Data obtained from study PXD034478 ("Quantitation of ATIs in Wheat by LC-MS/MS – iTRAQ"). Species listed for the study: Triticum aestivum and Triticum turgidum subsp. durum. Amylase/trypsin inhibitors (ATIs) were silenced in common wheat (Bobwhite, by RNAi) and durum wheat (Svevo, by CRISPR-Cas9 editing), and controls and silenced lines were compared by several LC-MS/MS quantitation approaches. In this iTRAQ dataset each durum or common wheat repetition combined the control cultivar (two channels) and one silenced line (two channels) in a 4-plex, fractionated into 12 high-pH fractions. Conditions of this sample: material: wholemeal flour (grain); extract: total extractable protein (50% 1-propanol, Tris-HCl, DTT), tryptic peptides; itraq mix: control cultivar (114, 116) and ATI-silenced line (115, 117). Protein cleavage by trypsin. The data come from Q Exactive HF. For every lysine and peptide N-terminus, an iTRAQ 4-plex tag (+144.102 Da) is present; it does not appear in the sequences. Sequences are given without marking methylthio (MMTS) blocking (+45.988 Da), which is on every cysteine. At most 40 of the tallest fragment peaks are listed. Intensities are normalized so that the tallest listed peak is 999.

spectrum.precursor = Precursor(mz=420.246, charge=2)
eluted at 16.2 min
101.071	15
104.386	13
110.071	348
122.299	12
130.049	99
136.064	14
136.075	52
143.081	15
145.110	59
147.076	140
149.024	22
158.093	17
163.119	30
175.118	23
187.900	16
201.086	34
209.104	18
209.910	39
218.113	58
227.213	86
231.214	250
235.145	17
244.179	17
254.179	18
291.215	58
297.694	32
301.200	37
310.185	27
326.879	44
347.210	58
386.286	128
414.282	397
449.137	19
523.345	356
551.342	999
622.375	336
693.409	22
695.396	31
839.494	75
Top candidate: VGLHAAQ
ID confidence: 0.99
PTMs: only the fixed ones
Chemical formula: C34[13C]3H62N11[15N]O10
Calculated mass: 838.4783 Da
Explained intensity: 78%
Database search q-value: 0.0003
Precursor neutral mass: 838.477 Da
Stretches of unproven order: none
Annotation: 147.076 y(1), 218.113 y(2), 244.179 b(1), 301.200 b(2), 414.282 b(3), 551.342 b(4), 622.375 b(5), 693.409 b(6), 347.210 b(6)^2, 130.049 y(1)-NH3, 201.086 y(2)-NH3, 386.286 a(3), 523.345 a(4), 143.081 internal AA, 209.104 internal HA, 101.071 immonium Q, 110.071 immonium H, 145.110 cleaved tag